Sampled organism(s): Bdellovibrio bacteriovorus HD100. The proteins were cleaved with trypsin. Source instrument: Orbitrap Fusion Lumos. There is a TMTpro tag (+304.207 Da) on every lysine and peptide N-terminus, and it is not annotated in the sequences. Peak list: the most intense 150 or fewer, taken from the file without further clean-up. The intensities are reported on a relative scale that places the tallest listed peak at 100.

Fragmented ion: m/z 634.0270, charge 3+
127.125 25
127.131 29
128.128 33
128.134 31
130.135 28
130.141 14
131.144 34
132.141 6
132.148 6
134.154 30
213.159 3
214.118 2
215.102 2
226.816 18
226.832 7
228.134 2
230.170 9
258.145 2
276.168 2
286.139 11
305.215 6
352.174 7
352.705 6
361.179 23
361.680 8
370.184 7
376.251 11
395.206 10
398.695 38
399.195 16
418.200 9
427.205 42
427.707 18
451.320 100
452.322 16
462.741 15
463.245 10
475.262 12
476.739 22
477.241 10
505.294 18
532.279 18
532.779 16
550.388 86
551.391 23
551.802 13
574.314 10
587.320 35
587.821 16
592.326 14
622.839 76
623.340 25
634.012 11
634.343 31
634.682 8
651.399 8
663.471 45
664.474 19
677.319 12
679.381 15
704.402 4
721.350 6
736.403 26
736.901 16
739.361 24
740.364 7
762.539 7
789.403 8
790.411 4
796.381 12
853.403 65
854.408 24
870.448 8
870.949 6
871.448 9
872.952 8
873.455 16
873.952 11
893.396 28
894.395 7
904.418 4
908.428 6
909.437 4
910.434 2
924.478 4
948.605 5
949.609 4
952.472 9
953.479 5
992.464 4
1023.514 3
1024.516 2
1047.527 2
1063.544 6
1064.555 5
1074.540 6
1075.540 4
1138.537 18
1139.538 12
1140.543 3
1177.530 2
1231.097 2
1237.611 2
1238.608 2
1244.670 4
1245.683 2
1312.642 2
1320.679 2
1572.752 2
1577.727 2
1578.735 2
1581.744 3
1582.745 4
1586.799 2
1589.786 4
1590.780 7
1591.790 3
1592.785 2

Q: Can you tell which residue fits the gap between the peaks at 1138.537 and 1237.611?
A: Subtraction gives 99.074, which matches the residue mass of valine (V) (99.068).

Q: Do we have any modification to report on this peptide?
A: Yes. Mods: oxidation on M4.

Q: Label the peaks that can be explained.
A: 451.320 = y1 | 550.388 = y2 | 663.471 = y3 | 762.539 = y4 | 948.605 = y6 | 376.251 = b1 | 505.294 = b2 | 592.326 = b3 | 739.361 = b4 | 796.381 = b5 | 853.403 = b6 | 952.472 = b7 | 1023.514 = b8 | 1138.537 = b9 | 1237.611 = b10 | 574.314 = b3-H2O | 721.350 = b4-H2O | 789.403 = b6-CH4SO | 1074.540 = b9-CH4SO | 924.478 = a7 | 213.159 = int. VL | 214.118 = int. GGV | 215.102 = int. DV | 228.134 = int. GVA | 286.139 = int. VAD | 305.215 = tag ion | 127.125 = reporter ion | 127.131 = reporter ion | 128.128 = reporter ion | 128.134 = reporter ion | 130.135 = reporter ion | 130.141 = reporter ion | 131.144 = reporter ion | 132.141 = reporter ion | 132.148 = reporter ion | 134.154 = reporter ion | 452.322 = y1 iso1 | 551.391 = y2 iso1 | 664.474 = y3 iso1 | 740.364 = b4 iso1 | 790.411 = b6-CH4SO iso1 | 854.408 = b6 iso1 | 949.609 = y6 iso1 | 953.479 = b7 iso1 | 1024.516 = b8 iso1 | 1075.540 = b9-CH4SO iso1 | 1139.538 = b9 iso1 | 1140.543 = b9 iso2 | 1238.608 = b10 iso1

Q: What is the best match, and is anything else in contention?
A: AESM(+15.99)GGVADVLVK (confidence 99%)
Apparently also in the isolation window: RHDEIFAAINAVSESDAQTR (4+, m/z 634.33): 276.168 = y2 | 475.262 = y4 | 677.319 = y6 | 893.396 = y8 | 992.464 = y9 | 1244.670 = b8